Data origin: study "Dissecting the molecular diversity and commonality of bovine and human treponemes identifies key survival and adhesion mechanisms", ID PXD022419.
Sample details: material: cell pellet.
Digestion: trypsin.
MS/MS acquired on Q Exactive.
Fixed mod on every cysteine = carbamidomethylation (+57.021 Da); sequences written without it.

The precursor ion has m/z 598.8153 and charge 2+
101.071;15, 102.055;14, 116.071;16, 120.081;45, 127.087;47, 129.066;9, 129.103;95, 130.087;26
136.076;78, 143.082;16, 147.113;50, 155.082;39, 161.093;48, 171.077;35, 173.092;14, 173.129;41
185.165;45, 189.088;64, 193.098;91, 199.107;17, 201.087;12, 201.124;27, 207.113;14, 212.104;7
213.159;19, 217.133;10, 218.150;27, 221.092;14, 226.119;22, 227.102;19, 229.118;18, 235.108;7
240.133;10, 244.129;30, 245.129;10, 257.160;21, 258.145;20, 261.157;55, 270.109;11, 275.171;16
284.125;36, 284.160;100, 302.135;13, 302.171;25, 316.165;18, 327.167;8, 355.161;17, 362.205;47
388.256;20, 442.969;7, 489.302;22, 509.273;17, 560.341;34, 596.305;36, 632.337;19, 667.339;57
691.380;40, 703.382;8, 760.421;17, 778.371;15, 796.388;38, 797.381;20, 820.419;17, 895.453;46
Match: TSLVEASFTNK
Chance of being right: 99%
Calculated mass: 1195.6085 Da
Intensity explained: 46%
Backbone bonds with an ion: 9 of 10
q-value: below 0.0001
Protein match: Membrane protein insertase YidC (yidC, A0A0B7GU02)
Neutral mass: 1195.616 Da
Order not shown by the fragments: T1-S2
Fragment ions: [(102.055, "E immonium"), (120.081, "F immonium"), (129.103, "y1-18"), (130.087, "y1-17"), (147.113, "y1"), (161.093, "a2"), (171.077, "b2-18"), (189.088, "b2"), (244.129, "y2-17"), (261.157, "y2"), (284.160, "b3-18"), (302.171, "b3"), (362.205, "y3"), (509.273, "y4"), (596.305, "y5"), (667.339, "y6"), (778.371, "y7-18"), (796.388, "y7"), (895.453, "y8")]
Likely also present: GYGPEMATGLAK, charge 2, m/z 597.80; its peaks: y2 218.150, b2 221.092, y4 388.256, y5 489.302, y6 560.341, y7 691.380, y8 820.419